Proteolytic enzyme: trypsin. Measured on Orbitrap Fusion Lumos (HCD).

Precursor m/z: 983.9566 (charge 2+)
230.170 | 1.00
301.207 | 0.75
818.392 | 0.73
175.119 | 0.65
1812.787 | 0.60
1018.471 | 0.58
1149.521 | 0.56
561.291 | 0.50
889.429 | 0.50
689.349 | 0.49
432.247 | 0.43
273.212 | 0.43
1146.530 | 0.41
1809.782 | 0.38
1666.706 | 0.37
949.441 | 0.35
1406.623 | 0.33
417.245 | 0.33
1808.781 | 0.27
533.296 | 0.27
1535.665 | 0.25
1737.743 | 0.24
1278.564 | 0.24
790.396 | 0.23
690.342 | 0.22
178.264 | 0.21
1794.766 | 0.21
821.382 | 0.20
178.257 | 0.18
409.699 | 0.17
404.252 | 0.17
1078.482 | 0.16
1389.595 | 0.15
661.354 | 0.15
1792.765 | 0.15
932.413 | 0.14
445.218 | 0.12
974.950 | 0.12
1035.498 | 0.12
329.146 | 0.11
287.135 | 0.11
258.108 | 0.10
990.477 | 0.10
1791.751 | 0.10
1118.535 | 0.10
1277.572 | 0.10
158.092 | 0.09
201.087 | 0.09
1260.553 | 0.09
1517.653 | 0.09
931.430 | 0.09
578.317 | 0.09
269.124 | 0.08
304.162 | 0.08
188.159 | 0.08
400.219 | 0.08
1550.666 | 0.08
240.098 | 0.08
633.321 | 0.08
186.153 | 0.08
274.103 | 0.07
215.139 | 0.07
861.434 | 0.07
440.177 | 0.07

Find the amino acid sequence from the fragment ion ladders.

Given a precursor m/z of 983.9566 and a charge of 2+, the neutral mass equals 1965.899 Da.

y ladder as read from the C-terminus, with water plus a proton (19.018) as the base:
y1 175.119: +156.101 = R
y2 304.162: +129.043 = E
y3 417.245: +113.083 = L/I
y5 633.321: +216.076 = a mass that would fit D + T, or E + S
y6 690.342: +57.021 = G
y7 821.382: +131.040 = M
y8 949.441: +128.059 = Q
y9 1078.482: +129.041 = E
y10 1149.521: +71.039 = A
y11 1278.564: +129.043 = E
y12 1406.623: +128.059 = Q
y13 1535.665: +129.042 = E
y14 1666.706: +131.041 = M
Last y -> MH+ (whole peptide): 300.20 = A with the terminal +229.16

From a start of one proton (1.007), the b ions read from the N-terminal end:
b1 301.207: +300.200 = A with the terminal +229.16
b2 432.247: +131.040 = M
b3 561.291: +129.044 = E
b4 689.349: +128.058 = Q
b5 818.392: +129.043 = E
b6 889.429: +71.037 = A
b7 1018.471: +129.042 = E
b8 1146.530: +128.059 = Q
b9 1277.572: +131.042 = M
b 1550.666: +273.094 = a mass that would fit S + W
Subtract the last b ion from the whole peptide (MH+, less water): 398.23 = a gap, not read here

So far the sequence reads [+229.1629]-AMEQEAEQMG(216.076 Da)LER, with masses in place of the unread parts. L is written for L/I.

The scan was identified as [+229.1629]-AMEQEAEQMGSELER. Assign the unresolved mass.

216.076 = SE (calculated 216.075)
Peptide mass: 1965.897 Da (calculated).

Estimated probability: 99%
Peak labels: y1 at 175.119, y2 at 304.162, y3 at 417.245, y5 at 633.321, y6 at 690.342, y7 at 821.382, y8 at 949.441, y9 at 1078.482, y10 at 1149.521, y11 at 1278.564, y12 at 1406.623, y13 at 1535.665, y14 at 1666.706, b1 at 301.207, b2 at 432.247, b3 at 561.291, b4 at 689.349, b5 at 818.392, b6 at 889.429, b7 at 1018.471, b8 at 1146.530, b9 at 1277.572, b12 at 1550.666, y1-NH3 at 158.092, y2-NH3 at 287.135, y3-NH3 at 400.219, y8-H2O at 931.430, y8-NH3 at 932.413, y12-NH3 at 1389.595, y13-H2O at 1517.653, b9-NH3 at 1260.553, a1 at 273.212, a2 at 404.252, a3 at 533.296, a4 at 661.354, a5 at 790.396, a6 at 861.434, a7 at 990.477, a8 at 1118.535, prec-H2O++ at 974.950, internal-EA at 201.087, internal-EQ-H2O at 240.098, internal-EQ at 258.108, internal-GSE at 274.103, internal-QEA at 329.146, tag ion at 230.170